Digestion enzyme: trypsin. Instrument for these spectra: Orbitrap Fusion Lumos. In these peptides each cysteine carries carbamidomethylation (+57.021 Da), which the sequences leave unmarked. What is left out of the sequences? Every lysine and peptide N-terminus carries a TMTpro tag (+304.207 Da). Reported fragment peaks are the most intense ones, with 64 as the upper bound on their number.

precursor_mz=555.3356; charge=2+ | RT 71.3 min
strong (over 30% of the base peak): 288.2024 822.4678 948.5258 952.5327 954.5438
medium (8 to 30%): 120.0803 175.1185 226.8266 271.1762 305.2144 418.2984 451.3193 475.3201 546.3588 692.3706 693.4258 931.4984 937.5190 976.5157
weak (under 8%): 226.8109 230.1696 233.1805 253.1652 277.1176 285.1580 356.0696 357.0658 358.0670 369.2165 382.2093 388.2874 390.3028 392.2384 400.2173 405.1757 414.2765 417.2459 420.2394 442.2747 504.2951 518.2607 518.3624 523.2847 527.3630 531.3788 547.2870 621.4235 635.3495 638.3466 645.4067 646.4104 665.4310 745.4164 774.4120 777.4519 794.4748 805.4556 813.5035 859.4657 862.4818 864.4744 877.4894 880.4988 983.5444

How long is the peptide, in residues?
7 amino acid residues.

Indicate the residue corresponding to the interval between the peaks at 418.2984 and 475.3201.
For a gap of 57.0217, the match is glycine (G), with residue mass 57.0215.

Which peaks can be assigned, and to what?
120.0803 is F immonium; 175.1185 is y1; 271.1762 is y2-17; 288.2024 is y2; 305.2144 is cleaved tag; 390.3028 is a1; 400.2173 is y3-17; 405.1757 is GAFE internal; 417.2459 is y3; 418.2984 is b1; 475.3201 is b2; 518.3624 is a3; 546.3588 is b3; 547.2870 is y4-17; 635.3495 is y5; 665.4310 is a4; 692.3706 is y6; 693.4258 is b4; 794.4748 is a5; 822.4678 is b5

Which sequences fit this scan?
LGAFEIR (confidence 0.99)

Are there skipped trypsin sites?
Zero.

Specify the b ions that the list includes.
b1, b2, b3, b4 and b5.

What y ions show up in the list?
y1, y2, y3, y5 and y6.